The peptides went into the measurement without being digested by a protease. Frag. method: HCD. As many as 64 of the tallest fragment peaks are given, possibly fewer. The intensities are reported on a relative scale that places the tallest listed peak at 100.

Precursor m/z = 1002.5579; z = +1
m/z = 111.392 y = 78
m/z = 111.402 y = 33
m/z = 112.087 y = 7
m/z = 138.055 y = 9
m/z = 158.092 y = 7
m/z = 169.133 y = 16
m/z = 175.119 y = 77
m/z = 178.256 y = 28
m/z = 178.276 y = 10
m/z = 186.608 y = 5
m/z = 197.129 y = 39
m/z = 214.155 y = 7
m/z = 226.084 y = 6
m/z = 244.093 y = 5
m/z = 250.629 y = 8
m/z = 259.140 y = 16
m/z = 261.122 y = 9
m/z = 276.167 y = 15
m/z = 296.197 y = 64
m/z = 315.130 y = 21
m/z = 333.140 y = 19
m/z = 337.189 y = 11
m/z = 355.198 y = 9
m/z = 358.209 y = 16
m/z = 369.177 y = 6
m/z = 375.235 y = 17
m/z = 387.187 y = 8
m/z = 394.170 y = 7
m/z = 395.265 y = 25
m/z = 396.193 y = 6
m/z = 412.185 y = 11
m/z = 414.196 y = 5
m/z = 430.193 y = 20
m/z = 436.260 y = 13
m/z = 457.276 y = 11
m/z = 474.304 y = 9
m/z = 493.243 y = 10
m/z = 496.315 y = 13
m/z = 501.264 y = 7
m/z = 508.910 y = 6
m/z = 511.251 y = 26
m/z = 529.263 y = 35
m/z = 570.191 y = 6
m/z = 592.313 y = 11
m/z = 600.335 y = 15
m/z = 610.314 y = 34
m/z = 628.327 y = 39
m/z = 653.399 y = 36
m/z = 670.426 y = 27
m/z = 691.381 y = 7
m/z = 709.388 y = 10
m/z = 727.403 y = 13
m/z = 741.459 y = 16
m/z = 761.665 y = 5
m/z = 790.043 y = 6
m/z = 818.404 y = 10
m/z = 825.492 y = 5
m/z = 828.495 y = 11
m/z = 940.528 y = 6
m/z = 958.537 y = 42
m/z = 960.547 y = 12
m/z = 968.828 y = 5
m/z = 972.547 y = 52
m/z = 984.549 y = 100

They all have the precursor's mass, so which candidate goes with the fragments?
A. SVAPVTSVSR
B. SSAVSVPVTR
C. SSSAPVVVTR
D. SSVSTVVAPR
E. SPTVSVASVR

Choice C, SSSAPVVVTR. The counts of b and y ions that match are 2 for A, 6 for B, 12 for C, 2 for D and 1 for E.

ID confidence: firm, 99%
Matched peaks: imm(R-17) 112.087 | int. PV-28 169.133 | y1 175.119 | int. PV 197.129 | y2 276.167 | int. PVV 296.197 | b4 333.140 | int. SAPV 355.198 | y3 375.235 | int. PVVV 395.265 | b5-18 412.185 | b5 430.193 | y4 474.304 | int. PVVVT 496.315 | a6 501.264 | b6-18 511.251 | b6 529.263 | a7 600.335 | b7-18 610.314 | b7 628.327 | y6-17 653.399 | y6 670.426 | b8-18 709.388 | b8 727.403 | y7 741.459 | y8 828.495 | precursor-18 984.549